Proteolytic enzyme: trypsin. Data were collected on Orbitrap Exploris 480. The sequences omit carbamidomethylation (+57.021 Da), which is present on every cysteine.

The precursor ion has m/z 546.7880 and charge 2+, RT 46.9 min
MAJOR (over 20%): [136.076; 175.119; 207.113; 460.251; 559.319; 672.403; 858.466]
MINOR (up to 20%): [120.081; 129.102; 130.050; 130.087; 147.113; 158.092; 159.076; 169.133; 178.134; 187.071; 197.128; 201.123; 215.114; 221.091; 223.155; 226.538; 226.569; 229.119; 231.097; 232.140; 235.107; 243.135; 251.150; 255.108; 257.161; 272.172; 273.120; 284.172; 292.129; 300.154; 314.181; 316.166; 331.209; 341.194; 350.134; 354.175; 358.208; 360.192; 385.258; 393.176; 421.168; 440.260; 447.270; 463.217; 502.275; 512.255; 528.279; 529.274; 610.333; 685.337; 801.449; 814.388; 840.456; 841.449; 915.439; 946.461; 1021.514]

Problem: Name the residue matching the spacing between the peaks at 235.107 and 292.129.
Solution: Between the peaks lies a gap of 57.022, matching glycine (G), for which the residue mass is 57.021.

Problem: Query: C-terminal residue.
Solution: R, that is, arginine.

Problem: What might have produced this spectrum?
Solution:
1. AYGEIVEVGR [99%]

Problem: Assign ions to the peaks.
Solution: 136.076 [Y immonium] | 158.092 [y1-NH3] | 159.076 [int(GE-CO)] | 175.119 [y1] | 187.071 [int(GE)] | 201.123 [int(VE-CO)] | 207.113 [a2] | 215.114 [y2-NH3] | 221.091 [int(YG)] | 229.119 [int(VE)] | 232.140 [y2] | 235.107 [b2] | 243.135 [int(EI)] | 292.129 [b3] | 300.154 [int(GEI)] | 314.181 [y3-NH3] | 331.209 [y3] | 350.134 [int(YGE)] | 393.176 [a4] | 421.168 [b4] | 460.251 [y4] | 463.217 [int(YGEI)] | 559.319 [y5] | 672.403 [y6] | 801.449 [y7] | 840.456 [y8-H2O] | 858.466 [y8]

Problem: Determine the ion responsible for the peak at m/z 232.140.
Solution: The peak at m/z 232.140 comes from y2, that is, the last 2 residues (GR), charge 1+.